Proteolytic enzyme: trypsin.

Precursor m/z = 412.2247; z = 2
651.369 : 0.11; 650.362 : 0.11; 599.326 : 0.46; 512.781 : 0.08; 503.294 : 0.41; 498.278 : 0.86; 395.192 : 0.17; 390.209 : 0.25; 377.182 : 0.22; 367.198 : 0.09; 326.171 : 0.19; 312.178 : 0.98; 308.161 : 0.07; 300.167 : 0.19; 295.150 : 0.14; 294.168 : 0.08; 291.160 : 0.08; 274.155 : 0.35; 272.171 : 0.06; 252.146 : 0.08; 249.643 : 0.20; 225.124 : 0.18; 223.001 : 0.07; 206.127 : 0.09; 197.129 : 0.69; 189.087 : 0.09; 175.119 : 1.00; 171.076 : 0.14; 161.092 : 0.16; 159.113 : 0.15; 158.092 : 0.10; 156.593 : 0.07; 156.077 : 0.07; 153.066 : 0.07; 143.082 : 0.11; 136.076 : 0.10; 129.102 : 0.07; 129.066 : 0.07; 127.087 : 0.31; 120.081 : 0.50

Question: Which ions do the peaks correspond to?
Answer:
158.09 y1-NH3
161.09 int(TS-CO)
171.08 int(TS-H2O)
175.12 y1
189.09 int(TS)
197.13 a2
225.12 b2
249.64 y4²⁺
291.16 y5-H2O²⁺
294.17 y2-H2O
295.15 y2-NH3
300.17 y5²⁺
308.16 b3-H2O
312.18 y2
326.17 b3
395.19 b4-H2O
498.28 y4
599.33 y5

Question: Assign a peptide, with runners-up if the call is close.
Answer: [-17.0265]-QLTSVHR 90%

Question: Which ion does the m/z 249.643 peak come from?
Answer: m/z 249.643 is y4²⁺: the last 4 residues (SVHR), charge 2+.

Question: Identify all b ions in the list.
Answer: b2 and b3.